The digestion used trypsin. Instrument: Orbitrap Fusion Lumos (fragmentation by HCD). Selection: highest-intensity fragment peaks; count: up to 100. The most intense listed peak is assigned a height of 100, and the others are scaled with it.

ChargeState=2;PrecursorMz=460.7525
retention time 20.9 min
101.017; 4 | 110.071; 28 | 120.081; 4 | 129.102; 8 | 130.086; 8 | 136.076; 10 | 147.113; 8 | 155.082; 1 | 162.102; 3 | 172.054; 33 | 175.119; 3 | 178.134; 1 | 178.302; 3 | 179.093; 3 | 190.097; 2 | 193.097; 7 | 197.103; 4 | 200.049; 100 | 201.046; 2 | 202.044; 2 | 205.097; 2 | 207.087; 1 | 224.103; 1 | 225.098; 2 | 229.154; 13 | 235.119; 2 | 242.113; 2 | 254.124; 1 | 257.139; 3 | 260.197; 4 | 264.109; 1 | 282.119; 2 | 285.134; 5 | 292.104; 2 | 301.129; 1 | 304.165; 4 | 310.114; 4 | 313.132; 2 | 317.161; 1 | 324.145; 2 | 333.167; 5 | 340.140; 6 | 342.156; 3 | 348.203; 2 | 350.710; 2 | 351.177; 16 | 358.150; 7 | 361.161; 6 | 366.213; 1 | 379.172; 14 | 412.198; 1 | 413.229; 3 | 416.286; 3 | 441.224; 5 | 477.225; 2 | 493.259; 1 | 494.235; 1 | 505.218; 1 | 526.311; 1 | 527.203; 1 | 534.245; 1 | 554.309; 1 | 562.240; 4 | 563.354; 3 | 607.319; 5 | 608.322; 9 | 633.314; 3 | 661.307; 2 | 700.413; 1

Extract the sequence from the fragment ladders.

Precursor at m/z 460.7525 and 2+, hence neutral mass 919.490 Da.

y series, C-terminal residue first, counted from water plus a proton (19.018):
y1 147.113: +128.095 = K
y2 260.197: +113.084 = L/I
y ion 416.286: +156.089 = a gap that fits R, or G + V (order open)
y ion 563.354: +147.068 = F
y ion 700.413: +137.059 = H
What remains between the final y ion and the whole peptide (MH+)? 220.08 = a gap that fits G + Y (order open)

b-ion ladder, read starting at the N-terminus, from a single proton (1.007):
b ion 358.150: +357.143 = an unassigned stretch
b ion 505.218: +147.068 = F
b ion 562.240: +57.022 = G
b ion 661.307: +99.067 = V
Mass difference, last b ion to MH+ minus H2O: 241.18 = a gap that fits K + L/I (order open)

What the steps support is [gap 220.08]HFGVLK; they leave the rest open. I and L are not distinguished.

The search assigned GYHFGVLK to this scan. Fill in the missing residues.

GY accounts for the 220.08 gap (calc. 220.085).
Whole peptide: calculated 919.492 Da, measured 919.490.

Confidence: 99%
Ion assignments:
- Imm-H, 110.071
- Imm-F, 120.081
- y1-H2O, 129.102
- y1-NH3, 130.086
- Imm-Y, 136.076
- y1, 147.113
- a2, 193.097
- y2, 260.197
- int(FGV), 304.165
- b3-H2O, 340.140
- int(HFG), 342.156
- y6²⁺, 350.710
- b3, 358.150
- y4, 416.286
- int(HFGV), 441.224
- a4, 477.225
- b4, 505.218
- a5, 534.245
- b5, 562.240
- y5, 563.354
- a6, 633.314
- b6, 661.307
- y6, 700.413